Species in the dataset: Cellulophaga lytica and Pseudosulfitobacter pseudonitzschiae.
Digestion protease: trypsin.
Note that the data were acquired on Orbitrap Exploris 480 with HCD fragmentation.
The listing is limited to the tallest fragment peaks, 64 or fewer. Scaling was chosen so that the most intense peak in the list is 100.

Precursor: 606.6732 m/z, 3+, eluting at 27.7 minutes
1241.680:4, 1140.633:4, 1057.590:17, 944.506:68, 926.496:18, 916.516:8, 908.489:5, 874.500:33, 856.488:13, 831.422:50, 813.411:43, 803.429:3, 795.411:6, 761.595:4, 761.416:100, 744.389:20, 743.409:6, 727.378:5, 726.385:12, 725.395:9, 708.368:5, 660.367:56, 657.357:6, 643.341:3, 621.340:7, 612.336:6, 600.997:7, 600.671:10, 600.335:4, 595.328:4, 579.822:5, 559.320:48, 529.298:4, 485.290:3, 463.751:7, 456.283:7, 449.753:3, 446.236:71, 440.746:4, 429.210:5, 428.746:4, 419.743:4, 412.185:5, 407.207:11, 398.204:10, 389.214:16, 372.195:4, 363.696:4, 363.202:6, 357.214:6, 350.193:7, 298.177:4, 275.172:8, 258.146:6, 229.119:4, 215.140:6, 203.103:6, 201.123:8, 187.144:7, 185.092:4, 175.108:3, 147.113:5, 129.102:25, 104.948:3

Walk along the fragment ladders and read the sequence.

The precursor has m/z 606.6732 and charge 3+, which gives a neutral mass of 1816.998 Da.

y series, C-terminal residue first, counted from water plus a proton (19.018):
y1 147.113: +128.095 = K
y2 275.172: +128.059 = Q
y3 389.214: +114.042 = N
y4 446.236: +57.022 = G
y5 559.320: +113.084 = L/I
y6 660.367: +101.047 = T
y7 761.416: +101.049 = T
y8 874.500: +113.084 = L/I
Beyond the last y ion, up to the whole peptide (MH+): 943.51 = a gap (residues unknown)

From a start of one proton (1.007), the b ions read from the N-terminal end:
b(n) 357.214: +356.207 = a gap (residues unknown)
b(n) 456.283: +99.069 = V
b(n) 600.335: +144.052 = maybe G + S; order not shown
b(n) 657.357: +57.022 = G
b(n) 744.389: +87.032 = S
b(n) 831.422: +87.033 = S
b(n) 944.506: +113.084 = L/I
b(n) 1057.590: +113.084 = L/I

That gives (356.207 Da)V(144.052 Da)GSSLLTTLGNQK; these steps do not settle the rest. Read L as L or I.

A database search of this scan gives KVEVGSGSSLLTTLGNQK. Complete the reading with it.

356.207: KVE, 356.206 by calculation
144.052: GS, 144.053 by calculation
The peptide's calculated mass is 1816.989 Da.

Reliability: 99%
Explained peaks: 147.113 y1+; 275.172 y2+; 389.214 y3+; 446.236 y4+; 559.320 y5+; 660.367 y6+; 761.416 y7+; 874.500 y8+; 357.214 b3+; 456.283 b4+; 600.335 b6+; 657.357 b7+; 744.389 b8+; 831.422 b9+; 944.506 b10+; 1057.590 b11+; 529.298 b11++; 579.822 b12++; 129.102 y1-H2O+; 258.146 y2-NH3+; 429.210 y4-NH3+; 643.341 y6-NH3+; 743.409 y7-H2O+; 856.488 y8-H2O+; 428.746 y8-H2O++; 485.290 y9-H2O++; 726.385 b8-H2O+; 363.696 b8-H2O++; 813.411 b9-H2O+; 407.207 b9-H2O++; 926.496 b10-H2O+; 463.751 b10-H2O++; 1140.633 b12-H2O+; 1241.680 b13-H2O+; 621.340 b13-H2O++; 803.429 a9+; 916.516 a10+; 600.671 prec-H2O+++; 600.997 prec-NH3+++; 175.108 int. TT-CO; 185.092 int. TT-H2O; 187.144 int. LT-CO; 201.123 int. SL; 203.103 int. TT; 215.140 int. LT; 229.119 int. VE